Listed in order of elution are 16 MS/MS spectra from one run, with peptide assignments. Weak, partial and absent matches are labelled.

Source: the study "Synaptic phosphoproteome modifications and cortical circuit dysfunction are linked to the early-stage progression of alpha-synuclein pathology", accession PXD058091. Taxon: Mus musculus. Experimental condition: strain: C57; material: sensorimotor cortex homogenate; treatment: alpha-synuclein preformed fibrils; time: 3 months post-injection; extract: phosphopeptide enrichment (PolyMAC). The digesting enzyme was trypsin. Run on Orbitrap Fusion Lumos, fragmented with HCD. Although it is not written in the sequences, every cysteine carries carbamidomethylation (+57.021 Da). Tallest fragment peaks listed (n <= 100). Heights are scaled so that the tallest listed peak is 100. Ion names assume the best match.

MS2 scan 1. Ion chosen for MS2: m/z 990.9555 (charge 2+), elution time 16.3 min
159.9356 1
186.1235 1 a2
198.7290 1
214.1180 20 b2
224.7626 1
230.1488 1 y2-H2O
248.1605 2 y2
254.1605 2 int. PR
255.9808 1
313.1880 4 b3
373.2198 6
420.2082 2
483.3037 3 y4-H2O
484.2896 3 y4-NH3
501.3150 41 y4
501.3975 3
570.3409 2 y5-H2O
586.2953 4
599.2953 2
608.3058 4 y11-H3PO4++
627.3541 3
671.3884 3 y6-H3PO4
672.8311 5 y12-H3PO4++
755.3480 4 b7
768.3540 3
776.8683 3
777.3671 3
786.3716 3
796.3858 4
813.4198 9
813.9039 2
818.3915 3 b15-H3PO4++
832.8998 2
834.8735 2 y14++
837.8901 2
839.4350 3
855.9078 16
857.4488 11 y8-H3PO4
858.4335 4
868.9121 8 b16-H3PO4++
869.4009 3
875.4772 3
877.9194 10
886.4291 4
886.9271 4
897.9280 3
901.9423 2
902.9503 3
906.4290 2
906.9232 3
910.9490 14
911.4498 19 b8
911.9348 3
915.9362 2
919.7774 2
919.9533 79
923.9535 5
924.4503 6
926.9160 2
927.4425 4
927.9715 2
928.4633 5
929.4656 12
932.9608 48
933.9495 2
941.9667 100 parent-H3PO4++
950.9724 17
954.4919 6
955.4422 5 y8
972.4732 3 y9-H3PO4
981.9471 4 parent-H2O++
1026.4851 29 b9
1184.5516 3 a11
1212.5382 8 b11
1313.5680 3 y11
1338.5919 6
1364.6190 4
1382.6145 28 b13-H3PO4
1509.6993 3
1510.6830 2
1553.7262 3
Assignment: VNVPEESRN(+0.98)GET(+79.97)SPRTK (favoured, 75%)

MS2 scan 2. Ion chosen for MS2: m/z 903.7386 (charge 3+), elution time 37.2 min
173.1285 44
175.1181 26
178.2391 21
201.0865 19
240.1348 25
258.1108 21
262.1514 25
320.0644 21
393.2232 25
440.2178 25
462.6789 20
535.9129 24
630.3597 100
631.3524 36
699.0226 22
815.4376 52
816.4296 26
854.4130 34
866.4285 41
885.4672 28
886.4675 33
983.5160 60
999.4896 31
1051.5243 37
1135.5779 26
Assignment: unknown

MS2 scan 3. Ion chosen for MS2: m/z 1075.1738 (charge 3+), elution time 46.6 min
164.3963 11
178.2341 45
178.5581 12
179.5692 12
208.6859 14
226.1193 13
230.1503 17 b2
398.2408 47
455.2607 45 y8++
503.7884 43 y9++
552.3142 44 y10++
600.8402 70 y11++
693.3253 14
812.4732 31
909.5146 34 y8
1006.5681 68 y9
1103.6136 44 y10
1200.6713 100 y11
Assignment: TKS(+79.97)KGSLEITESQS(+79.97)ADAEPPPPPKPDLSR via the M+1 peak (outside chance, 5%); else TKS(+79.97)KGSLEITES(+79.97)QSADAEPPPPPKPDLSR via the M+1 peak (outside chance, 5%); else TKSKGS(+79.97)LEITESQS(+79.97)ADAEPPPPPKPDLSR via the M+1 peak (outside chance, 5%); else TKSKGS(+79.97)LEITES(+79.97)QSADAEPPPPPKPDLSR via the M+1 peak (outside chance, 5%)

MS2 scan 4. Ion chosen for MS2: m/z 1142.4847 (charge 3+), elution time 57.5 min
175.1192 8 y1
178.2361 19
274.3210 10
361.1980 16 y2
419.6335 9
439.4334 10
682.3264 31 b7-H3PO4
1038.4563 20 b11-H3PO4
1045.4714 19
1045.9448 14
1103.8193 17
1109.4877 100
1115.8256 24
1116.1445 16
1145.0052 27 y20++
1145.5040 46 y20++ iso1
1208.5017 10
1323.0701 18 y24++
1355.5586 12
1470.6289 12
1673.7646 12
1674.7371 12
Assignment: SGSRPQS(+79.97)PSGDAESRGDAAVYCYQAEAGEWR via the M+1 peak (uncertain, 50%)

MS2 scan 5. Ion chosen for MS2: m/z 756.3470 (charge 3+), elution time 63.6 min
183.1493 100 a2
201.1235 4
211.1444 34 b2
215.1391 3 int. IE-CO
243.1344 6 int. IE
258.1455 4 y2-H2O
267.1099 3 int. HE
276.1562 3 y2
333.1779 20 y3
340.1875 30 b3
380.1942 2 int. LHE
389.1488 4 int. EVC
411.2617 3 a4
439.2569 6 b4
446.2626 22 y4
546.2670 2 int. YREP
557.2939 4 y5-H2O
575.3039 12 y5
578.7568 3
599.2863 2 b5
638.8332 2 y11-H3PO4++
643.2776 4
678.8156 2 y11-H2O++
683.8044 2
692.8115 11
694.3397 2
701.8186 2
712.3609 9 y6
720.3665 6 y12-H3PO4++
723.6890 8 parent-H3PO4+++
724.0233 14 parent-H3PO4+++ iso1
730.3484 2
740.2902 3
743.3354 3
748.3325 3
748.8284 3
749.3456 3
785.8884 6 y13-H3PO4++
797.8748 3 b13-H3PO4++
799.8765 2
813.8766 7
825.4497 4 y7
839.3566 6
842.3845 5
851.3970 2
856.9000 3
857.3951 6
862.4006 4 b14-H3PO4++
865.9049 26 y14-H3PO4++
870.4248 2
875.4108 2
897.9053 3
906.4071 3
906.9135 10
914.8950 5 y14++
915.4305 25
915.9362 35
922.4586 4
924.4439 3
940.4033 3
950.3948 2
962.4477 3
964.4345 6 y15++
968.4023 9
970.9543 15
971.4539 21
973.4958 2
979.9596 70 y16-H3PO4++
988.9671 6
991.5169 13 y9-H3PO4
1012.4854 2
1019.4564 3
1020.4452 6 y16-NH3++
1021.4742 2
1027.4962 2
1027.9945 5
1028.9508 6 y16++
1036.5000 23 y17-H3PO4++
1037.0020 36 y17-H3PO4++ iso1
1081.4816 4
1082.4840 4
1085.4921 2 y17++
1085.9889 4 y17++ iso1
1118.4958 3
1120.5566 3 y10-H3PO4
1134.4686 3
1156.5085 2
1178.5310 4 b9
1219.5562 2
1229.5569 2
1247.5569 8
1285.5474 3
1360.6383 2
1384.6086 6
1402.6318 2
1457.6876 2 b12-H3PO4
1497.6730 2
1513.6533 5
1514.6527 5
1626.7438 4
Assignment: PIEVCMYREPS(+79.97)LHEIGEK (secure, 99%)
Mods: phosphorylation on S11
Intensity explained: 64%
From protein: Fibroblast growth factor 12 (Fgf12, P61329)
Taxon: Mus musculus

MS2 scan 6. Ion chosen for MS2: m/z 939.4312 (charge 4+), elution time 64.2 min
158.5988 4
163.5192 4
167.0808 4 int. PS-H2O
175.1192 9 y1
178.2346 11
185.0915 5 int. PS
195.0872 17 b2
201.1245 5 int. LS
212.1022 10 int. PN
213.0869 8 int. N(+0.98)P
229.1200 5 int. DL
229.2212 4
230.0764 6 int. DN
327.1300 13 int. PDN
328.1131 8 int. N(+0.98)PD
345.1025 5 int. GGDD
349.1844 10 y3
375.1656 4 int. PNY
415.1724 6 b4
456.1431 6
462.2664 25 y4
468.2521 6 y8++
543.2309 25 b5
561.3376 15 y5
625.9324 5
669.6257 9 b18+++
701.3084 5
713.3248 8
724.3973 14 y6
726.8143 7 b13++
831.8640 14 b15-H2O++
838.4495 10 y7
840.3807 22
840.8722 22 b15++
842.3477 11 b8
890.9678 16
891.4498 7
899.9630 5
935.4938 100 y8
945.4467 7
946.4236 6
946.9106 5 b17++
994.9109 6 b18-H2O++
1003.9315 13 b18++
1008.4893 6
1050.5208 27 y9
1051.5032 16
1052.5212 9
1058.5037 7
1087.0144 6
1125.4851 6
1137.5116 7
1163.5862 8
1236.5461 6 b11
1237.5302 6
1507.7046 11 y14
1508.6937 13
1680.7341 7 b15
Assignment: HGGYQPSDEHKTDLN(+0.98)PDNLQGGDDLDPNYVLSSR (favoured, 80%); else HGGYQPSDEHKTDLNPDN(+0.98)LQGGDDLDPNYVLSSR (outside chance, 10%); else HGGYQPSDEHKTDLNPDNLQGGDDLDPNYVLSSR via the M+1 peak (outside chance, 5%)
From protein: Creatine kinase B-type (Ckb, Q04447)
Taxon: Mus musculus

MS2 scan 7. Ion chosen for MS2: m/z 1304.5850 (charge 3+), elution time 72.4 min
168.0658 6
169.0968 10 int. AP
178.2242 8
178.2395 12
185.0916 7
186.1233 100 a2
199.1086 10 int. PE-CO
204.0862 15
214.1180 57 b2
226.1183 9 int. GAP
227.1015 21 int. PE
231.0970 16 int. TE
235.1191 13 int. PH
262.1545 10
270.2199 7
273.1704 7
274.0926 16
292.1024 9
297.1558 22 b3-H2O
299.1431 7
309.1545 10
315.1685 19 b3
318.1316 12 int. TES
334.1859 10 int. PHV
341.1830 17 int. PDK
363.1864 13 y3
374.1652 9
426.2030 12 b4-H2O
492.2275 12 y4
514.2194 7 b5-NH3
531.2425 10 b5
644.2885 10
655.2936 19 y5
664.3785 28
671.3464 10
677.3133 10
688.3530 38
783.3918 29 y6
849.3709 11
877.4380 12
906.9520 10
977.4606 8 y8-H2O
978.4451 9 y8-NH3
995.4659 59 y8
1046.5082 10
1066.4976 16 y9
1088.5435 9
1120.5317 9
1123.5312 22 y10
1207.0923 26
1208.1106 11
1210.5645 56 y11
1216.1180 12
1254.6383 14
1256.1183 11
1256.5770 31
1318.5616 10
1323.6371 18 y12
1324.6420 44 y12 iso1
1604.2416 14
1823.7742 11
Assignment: NVTESSSFSGGDNPHVLYS(+79.97)PEFRISGAPDKYESEK via the M+1 peak (uncertain, 40%); else NVTESSS(+79.97)FSGGDNPHVLYSPEFRISGAPDKYESEK via the M+1 peak (outside chance, 15%); else NVTESSSFS(+79.97)GGDNPHVLYSPEFRISGAPDKYESEK via the M+1 peak (outside chance, 15%); else NVTESS(+79.97)SFSGGDNPHVLYSPEFRISGAPDKYESEK via the M+1 peak (outside chance, 10%)

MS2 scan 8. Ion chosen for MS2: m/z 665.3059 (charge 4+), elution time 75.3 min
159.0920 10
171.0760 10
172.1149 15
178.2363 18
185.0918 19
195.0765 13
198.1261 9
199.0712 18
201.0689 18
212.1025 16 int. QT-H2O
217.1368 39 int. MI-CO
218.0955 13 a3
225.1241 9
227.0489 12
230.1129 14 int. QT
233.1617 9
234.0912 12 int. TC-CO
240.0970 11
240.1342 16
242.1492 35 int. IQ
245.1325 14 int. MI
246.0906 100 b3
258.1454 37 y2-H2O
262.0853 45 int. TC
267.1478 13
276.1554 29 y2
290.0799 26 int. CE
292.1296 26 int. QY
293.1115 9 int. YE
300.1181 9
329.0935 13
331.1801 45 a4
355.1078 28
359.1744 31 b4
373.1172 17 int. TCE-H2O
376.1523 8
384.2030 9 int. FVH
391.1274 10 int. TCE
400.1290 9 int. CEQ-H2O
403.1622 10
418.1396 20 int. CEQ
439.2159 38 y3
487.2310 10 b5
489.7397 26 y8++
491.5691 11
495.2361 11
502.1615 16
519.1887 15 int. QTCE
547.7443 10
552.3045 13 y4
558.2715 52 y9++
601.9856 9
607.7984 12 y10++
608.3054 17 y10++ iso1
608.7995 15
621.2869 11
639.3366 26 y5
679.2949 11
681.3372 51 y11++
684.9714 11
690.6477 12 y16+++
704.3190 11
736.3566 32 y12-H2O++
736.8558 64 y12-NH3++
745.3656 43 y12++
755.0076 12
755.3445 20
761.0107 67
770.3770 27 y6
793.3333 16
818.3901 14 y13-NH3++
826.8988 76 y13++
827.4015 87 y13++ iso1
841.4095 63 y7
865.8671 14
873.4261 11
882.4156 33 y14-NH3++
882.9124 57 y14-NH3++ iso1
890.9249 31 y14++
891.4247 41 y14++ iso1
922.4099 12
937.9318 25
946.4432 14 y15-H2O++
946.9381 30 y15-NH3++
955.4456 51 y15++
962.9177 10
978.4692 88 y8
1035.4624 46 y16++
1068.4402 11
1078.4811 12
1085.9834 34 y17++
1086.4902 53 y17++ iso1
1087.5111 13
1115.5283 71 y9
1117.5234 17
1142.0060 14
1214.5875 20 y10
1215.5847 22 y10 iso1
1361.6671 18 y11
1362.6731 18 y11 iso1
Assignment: GGMIQTCEQYQFVHHAMSLYEK via the M+1 peak (secure, 99%)
Mods: only the fixed ones
Intensity explained: 74%
From protein: Tyrosine-protein phosphatase non-receptor type 5 (Ptpn5, P54830)
Taxon: Mus musculus

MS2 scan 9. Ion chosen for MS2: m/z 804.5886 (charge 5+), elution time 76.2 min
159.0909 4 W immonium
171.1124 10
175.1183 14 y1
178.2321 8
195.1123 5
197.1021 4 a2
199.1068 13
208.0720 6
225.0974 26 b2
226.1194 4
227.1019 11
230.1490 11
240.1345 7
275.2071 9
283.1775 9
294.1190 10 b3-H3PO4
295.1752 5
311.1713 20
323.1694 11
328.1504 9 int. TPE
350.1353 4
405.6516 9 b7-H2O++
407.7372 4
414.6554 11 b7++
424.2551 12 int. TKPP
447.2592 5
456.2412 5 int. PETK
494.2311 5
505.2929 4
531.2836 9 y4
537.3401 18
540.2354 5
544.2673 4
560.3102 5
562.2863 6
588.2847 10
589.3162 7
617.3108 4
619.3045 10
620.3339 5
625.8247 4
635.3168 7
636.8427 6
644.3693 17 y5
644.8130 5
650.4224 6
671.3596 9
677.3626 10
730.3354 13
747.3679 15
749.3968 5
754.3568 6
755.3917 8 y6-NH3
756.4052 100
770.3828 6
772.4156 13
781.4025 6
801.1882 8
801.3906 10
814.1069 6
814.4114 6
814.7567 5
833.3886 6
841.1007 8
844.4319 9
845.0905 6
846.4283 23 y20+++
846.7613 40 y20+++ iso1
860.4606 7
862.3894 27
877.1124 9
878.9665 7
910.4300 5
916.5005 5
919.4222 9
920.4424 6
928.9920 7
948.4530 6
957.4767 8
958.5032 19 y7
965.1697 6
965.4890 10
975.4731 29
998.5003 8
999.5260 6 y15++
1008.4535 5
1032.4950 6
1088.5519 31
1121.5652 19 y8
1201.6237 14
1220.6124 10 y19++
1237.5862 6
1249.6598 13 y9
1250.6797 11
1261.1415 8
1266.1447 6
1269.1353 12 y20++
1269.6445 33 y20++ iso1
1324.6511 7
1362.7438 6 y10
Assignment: SHS(+79.97)PTHTPTPETKPPTEDELHQQIKYWQIQLDR via the M+1 peak (favoured, 70%); else SHSPTHT(+79.97)PTPETKPPTEDELHQQIKYWQIQLDR via the M+1 peak (outside chance, 10%)

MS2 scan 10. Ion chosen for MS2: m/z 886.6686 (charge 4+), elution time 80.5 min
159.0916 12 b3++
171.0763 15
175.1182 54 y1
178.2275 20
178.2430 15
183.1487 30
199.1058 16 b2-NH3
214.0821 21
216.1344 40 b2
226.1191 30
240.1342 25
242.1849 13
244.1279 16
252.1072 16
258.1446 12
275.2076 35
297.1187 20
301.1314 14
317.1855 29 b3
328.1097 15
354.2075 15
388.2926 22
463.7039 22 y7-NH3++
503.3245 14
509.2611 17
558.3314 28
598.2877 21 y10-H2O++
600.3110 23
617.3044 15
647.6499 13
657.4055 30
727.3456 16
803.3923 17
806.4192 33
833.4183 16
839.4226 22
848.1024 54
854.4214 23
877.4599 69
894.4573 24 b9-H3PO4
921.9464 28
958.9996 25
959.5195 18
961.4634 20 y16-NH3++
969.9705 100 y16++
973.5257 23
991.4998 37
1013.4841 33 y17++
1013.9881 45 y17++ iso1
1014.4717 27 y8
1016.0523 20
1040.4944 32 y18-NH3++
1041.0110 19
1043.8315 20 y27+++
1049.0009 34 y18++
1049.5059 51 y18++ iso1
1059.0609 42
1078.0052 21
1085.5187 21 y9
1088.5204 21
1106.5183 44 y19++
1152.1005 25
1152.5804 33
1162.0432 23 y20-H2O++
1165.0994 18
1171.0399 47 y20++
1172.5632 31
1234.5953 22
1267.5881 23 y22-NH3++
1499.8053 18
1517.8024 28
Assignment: SKTPPSNLS(+79.97)PIEDASPTEELRQAAEMEELHR via the M+1 peak (uncertain, 55%); else SKTPPS(+79.97)NLSPIEDASPTEELRQAAEMEELHR via the M+1 peak (outside chance, 25%); else SKT(+79.97)PPSNLSPIEDASPTEELRQAAEMEELHR via the M+1 peak (outside chance, 5%)
From protein: Protein bassoon (Bsn, O88737)
Taxon: Mus musculus

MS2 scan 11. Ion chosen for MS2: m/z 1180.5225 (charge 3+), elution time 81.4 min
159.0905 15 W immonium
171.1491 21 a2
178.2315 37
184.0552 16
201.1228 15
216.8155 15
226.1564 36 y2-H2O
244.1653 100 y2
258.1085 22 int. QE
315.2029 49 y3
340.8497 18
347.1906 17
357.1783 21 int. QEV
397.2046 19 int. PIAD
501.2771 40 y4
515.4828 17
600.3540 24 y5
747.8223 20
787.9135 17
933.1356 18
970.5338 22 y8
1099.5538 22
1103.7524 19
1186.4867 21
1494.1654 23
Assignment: VVKPT(+79.97)PIADHDSESDDEEDS(+79.97)LELQEVWAPK via the M+1 peak (outside chance, 20%); else VVKPT(+79.97)PIADHDS(+79.97)ESDDEEDSLELQEVWAPK via the M+1 peak (outside chance, 15%); else VVKPT(+79.97)PIADHDSES(+79.97)DDEEDSLELQEVWAPK via the M+1 peak (outside chance, 15%); else VVKPTPIADHDSES(+79.97)DDEEDS(+79.97)LELQEVWAPK via the M+1 peak (outside chance, 5%)

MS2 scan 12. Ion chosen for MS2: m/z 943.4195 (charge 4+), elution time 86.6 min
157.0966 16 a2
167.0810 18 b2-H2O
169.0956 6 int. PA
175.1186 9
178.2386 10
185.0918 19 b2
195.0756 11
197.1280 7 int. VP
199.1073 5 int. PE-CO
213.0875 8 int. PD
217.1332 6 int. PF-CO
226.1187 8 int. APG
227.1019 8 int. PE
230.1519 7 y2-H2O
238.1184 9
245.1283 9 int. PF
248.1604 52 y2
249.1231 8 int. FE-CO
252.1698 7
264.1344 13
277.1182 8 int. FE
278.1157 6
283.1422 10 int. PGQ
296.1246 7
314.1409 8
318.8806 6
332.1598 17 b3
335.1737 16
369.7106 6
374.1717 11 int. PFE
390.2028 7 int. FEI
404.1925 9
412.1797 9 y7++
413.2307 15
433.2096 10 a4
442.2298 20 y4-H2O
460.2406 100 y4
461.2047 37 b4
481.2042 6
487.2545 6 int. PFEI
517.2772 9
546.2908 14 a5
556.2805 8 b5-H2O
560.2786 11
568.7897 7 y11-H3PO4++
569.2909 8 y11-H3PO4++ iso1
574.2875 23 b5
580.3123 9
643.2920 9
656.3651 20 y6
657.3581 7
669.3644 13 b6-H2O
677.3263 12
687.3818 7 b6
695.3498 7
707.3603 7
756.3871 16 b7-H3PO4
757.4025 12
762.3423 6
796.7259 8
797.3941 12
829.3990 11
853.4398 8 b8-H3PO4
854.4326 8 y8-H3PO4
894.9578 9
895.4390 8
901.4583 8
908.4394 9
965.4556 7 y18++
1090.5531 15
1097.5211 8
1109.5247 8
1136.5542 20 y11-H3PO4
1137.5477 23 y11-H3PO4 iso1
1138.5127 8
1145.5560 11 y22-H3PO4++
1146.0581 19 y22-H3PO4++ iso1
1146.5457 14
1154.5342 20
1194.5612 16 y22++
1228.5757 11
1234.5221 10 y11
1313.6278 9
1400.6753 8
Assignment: SPFEIIS(+79.97)PPAS(+79.97)PPEMTGQRVPSAPGQES(+79.97)PVPDTK (probable, 85%)
Mods: phosphorylation on S7, phosphorylation on S11 and phosphorylation on S28
Intensity explained: 62%
From protein: Microtubule-associated protein 1A (Map1a, Q9QYR6)
Taxon: Mus musculus

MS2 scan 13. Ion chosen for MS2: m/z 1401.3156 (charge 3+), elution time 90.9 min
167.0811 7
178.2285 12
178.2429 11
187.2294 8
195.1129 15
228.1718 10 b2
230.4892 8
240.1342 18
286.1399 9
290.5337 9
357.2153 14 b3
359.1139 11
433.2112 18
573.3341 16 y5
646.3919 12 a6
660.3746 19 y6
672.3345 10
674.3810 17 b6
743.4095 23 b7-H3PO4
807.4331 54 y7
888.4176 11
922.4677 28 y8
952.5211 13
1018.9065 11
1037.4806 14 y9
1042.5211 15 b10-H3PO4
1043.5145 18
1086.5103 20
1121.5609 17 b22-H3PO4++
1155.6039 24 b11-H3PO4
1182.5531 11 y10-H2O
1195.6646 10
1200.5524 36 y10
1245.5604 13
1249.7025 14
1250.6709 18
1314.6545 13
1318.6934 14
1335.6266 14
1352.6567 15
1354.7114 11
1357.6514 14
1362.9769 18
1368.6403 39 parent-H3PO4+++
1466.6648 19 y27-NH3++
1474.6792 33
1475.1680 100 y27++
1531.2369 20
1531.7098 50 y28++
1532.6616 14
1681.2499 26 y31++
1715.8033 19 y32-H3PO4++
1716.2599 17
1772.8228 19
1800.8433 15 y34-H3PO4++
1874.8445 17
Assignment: VKEFGIS(+79.97)PSDIPFSQ(+0.98)GGGSRPDLSPSYDYDDFSPSITR (favoured, 75%); else VKEFGIS(+79.97)PSDIPFSQGGGSRPDLSPSYDYDDFSPSITR via the M+1 peak (outside chance, 10%)
From protein: Isoform 1 of Kinesin-like protein KIF2A (Kif2a, P28740-1)
Taxon: Mus musculus

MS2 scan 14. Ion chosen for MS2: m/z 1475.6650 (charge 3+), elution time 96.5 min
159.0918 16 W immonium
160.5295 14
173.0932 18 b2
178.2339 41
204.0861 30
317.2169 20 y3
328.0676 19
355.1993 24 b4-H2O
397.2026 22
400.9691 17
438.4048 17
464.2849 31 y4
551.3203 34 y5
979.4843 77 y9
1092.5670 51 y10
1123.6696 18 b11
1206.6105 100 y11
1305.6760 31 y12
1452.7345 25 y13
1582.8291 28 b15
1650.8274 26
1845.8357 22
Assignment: TASIKPEVALLDTQDMENMS(+79.97)DDDGWEFVNLGDQQSFGIK via the M+1 peak (favoured, 80%); else TASIKPEVALLDTQDMEN(+0.98)MS(+79.97)DDDGWEFVNLGDQQSFGIK (outside chance, 5%)
From protein: Importin-5 (Ipo5, Q8BKC5)
Taxon: Mus musculus

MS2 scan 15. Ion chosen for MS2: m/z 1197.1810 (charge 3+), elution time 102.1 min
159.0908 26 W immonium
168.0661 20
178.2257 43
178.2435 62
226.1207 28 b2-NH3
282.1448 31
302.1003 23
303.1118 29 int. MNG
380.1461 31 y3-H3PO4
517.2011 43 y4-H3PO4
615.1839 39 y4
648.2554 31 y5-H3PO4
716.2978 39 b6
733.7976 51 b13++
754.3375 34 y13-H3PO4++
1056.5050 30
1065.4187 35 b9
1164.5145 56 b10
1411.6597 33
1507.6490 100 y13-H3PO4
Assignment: KNDDGWYEGVMNGVTGLFPGNYVESIMHYS(+79.97)E via the M+1 peak (probable, 90%)
Mods: phosphorylation on S30
Intensity explained: 69%
From protein: Abl interactor 2 (Abi2, P62484)
Taxon: Mus musculus

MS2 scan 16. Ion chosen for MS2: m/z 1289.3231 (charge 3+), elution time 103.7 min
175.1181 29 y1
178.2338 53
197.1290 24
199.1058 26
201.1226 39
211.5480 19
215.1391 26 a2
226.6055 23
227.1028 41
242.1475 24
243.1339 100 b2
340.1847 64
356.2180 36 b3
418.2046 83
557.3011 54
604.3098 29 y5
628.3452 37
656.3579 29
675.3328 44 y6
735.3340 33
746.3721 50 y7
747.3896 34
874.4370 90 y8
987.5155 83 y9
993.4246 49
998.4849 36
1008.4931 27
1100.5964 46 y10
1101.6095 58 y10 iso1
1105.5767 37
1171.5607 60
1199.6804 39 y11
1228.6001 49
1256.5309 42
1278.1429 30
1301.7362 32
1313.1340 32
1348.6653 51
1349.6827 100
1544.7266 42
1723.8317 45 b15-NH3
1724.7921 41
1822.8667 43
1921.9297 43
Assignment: ELIVDAEDTWIRLEGLSENTDYTVLLQAAQEATR via the M+3 peak (probable, 85%)
Mods: none
Intensity explained: 34%
From protein: Tenascin-R (Tnr, Q8BYI9)
Taxon: Mus musculus